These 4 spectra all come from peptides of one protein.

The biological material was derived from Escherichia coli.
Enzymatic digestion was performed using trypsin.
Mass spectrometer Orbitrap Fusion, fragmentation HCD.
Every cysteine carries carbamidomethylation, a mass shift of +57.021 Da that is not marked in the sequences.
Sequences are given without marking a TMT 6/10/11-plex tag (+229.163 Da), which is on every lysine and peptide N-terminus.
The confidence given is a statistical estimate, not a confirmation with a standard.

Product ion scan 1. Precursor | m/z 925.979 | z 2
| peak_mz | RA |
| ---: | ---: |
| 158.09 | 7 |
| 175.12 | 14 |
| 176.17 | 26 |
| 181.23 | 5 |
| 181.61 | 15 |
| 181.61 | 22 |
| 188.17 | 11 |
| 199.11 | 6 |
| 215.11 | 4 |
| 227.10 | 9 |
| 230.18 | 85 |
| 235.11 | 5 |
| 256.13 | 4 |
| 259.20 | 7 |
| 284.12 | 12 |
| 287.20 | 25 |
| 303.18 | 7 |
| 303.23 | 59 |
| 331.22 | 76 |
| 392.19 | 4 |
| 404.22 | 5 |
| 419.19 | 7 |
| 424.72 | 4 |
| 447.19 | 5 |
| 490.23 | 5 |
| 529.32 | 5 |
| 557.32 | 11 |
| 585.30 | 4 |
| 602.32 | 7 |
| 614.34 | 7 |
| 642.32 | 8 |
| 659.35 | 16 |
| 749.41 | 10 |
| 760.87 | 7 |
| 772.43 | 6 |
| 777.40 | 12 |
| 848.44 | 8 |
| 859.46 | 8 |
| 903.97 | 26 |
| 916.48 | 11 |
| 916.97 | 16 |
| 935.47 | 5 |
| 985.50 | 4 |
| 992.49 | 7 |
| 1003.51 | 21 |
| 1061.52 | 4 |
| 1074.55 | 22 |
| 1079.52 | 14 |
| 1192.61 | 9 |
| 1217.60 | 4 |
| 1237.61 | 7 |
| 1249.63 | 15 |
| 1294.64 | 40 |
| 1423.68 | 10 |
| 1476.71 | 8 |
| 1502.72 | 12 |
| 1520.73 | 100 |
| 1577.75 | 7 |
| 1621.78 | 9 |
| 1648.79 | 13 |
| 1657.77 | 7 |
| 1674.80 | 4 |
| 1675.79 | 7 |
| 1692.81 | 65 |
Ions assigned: 175.12 = y1 | 303.18 = y3 | 404.22 = y4 | 602.32 = y6 | 659.35 = y7 | 772.43 = y8 | 859.46 = y9 | 916.48 = y10 | 1003.51 = y11 | 1074.55 = y12 | 1237.61 = y13 | 1294.64 = y14 | 1423.68 = y15 | 1520.73 = y16 | 760.87 = y16++ | 614.34 = b4 | 777.40 = b5 | 848.44 = b6 | 935.47 = b7 | 992.49 = b8 | 1079.52 = b9 | 1192.61 = b10 | 1249.63 = b11 | 158.09 = y1-NH3 | 215.11 = y2-NH3 | 585.30 = y6-NH3 | 642.32 = y7-NH3 | 985.50 = y11-H2O | 1502.72 = y16-H2O | 1061.52 = b9-H2O | 529.32 = a3 | 916.97 = p-H2O++ | 199.11 = internal PT | 227.10 = internal PE | 235.11 = internal YA | 256.13 = internal GPT | 284.12 = internal PEG | 447.19 = internal PEGY
Ranked matches: {"TPEGYASGSLGPTTAGR": "99%"}

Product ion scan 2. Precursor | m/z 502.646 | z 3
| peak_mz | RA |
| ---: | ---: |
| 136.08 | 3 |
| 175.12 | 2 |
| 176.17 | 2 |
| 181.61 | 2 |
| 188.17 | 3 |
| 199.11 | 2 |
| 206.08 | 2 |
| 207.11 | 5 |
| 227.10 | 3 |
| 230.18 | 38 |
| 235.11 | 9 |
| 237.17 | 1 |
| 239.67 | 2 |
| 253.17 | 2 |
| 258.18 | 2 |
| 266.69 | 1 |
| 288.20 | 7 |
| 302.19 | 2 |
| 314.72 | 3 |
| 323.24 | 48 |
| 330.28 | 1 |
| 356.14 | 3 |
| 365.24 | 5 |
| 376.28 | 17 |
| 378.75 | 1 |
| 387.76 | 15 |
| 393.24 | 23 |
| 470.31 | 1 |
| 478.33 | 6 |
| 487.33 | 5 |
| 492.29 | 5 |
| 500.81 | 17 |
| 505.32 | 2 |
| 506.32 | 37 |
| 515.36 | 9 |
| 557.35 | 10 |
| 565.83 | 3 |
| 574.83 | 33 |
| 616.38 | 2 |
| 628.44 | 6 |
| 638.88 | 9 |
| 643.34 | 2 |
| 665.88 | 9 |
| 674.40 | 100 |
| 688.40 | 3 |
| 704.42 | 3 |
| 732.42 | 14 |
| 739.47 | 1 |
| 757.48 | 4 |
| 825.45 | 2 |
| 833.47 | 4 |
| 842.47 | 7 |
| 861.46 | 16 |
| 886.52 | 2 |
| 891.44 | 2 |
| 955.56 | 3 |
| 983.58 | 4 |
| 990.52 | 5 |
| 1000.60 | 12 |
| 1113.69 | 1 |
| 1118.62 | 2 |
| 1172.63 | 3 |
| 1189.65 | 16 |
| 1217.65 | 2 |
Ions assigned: 376.28 = y1 | 266.69 = y2++ | 323.24 = y3++ | 387.76 = y4++ | 1000.60 = y6 | 500.81 = y6++ | 1113.69 = y7 | 557.35 = y7++ | 393.24 = b1 | 506.32 = b2 | 732.42 = b4 | 861.46 = b5 | 565.83 = b7++ | 515.36 = y2-NH3 | 258.18 = y2-NH3++ | 628.44 = y3-NH3 | 314.72 = y3-NH3++ | 757.48 = y4-NH3 | 378.75 = y4-H2O++ | 886.52 = y5-NH3 | 983.58 = y6-NH3 | 492.29 = y6-NH3++ | 365.24 = a1 | 478.33 = a2 | 704.42 = a4 | 833.47 = a5 | 199.11 = internal PE-CO | 227.10 = internal PE | 356.14 = internal PEE | 136.08 = Imm-Y
Ranked matches: {"YIPEELRK": "99%"}

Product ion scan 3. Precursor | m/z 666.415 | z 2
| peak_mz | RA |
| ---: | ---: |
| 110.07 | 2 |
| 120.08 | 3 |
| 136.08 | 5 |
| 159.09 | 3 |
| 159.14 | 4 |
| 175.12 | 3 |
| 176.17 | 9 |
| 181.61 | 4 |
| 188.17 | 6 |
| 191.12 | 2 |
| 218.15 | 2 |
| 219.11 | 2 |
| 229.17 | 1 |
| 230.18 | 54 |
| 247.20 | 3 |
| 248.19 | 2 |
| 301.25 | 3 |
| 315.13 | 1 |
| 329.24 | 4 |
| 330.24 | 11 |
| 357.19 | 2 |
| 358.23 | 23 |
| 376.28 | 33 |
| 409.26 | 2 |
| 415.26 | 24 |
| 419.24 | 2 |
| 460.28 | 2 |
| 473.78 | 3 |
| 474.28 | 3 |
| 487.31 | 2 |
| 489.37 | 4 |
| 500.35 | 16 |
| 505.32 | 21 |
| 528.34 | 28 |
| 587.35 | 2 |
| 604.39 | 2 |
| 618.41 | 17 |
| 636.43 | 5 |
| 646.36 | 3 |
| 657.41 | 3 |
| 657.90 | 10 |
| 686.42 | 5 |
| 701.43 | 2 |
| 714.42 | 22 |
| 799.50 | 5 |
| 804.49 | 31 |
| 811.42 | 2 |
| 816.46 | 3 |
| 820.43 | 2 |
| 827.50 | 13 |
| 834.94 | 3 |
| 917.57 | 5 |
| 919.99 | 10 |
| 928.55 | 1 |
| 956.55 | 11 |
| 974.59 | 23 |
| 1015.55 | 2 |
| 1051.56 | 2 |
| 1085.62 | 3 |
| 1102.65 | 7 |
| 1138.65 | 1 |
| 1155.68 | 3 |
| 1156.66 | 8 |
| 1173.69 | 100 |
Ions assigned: 376.28 = y1 | 505.32 = y2 | 618.41 = y3 | 804.49 = y4 | 917.57 = y5 | 974.59 = y6 | 358.23 = b1 | 415.26 = b2 | 528.34 = b3 | 714.42 = b4 | 827.50 = b5 | 956.55 = b6 | 487.31 = y2-H2O | 330.24 = a1 | 500.35 = a3 | 686.42 = a4 | 928.55 = a6 | 657.41 = p-H2O++ | 657.90 = p-NH3++ | 159.09 = Imm-W
Ranked matches: {"QGIWIEK": "99%"}

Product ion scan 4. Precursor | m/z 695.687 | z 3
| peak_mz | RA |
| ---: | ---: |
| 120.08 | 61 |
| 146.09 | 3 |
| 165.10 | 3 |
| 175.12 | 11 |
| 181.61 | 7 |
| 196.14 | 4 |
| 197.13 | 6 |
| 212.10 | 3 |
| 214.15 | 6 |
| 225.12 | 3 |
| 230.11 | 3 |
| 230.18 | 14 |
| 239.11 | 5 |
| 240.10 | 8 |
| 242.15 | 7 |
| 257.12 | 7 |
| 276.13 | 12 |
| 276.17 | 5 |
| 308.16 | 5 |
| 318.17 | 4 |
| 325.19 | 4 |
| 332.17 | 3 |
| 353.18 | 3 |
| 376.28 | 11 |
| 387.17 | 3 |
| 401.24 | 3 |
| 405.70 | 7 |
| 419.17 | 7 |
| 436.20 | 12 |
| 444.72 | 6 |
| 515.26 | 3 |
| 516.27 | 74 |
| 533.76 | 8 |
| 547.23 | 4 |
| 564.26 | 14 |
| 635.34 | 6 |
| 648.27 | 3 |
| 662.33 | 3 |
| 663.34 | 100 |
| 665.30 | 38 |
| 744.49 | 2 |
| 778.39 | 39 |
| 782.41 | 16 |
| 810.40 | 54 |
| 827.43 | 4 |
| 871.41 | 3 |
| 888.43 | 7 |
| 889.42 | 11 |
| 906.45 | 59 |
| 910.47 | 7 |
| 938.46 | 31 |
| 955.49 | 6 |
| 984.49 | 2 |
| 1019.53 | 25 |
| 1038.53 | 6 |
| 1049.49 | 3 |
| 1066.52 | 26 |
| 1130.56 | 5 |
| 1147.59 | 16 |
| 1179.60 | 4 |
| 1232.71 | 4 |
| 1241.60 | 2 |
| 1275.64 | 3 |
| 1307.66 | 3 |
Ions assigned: 175.12 = y1 | 276.17 = y2 | 436.20 = y3 | 564.26 = y4 | 665.30 = y5 | 778.39 = y6 | 906.45 = y7 | 1019.53 = y8 | 1147.59 = y9 | 1275.64 = y10 | 401.24 = b2 | 516.27 = b3 | 663.34 = b4 | 810.40 = b5 | 938.46 = b6 | 1066.52 = b7 | 1179.60 = b8 | 1307.66 = b9 | 419.17 = y3-NH3 | 547.23 = y4-NH3 | 648.27 = y5-NH3 | 888.43 = y7-H2O | 889.42 = y7-NH3 | 444.72 = y7-H2O++ | 1130.56 = y9-NH3 | 1049.49 = b7-NH3 | 910.47 = a6 | 1038.53 = a7 | 212.10 = internal TQ-H2O | 214.15 = internal QI-CO | 230.11 = internal TQ | 242.15 = internal QI | 257.12 = internal QQ | 276.13 = internal FQ | 120.08 = Imm-F
Ranked matches: {"GNDFFQQIQLTQCTR": "99%"}

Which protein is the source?
Fumarate hydratase class I, aerobic (fumA, Q8X4P8).

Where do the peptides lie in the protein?
QGIWIEK (331-337), YIPEELRK (345-352), TPEGYASGSLGPTTAGR (427-443), GNDFFQQIQLTQCTR (531-545).

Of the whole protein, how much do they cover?
47 of its 548 residues (9%).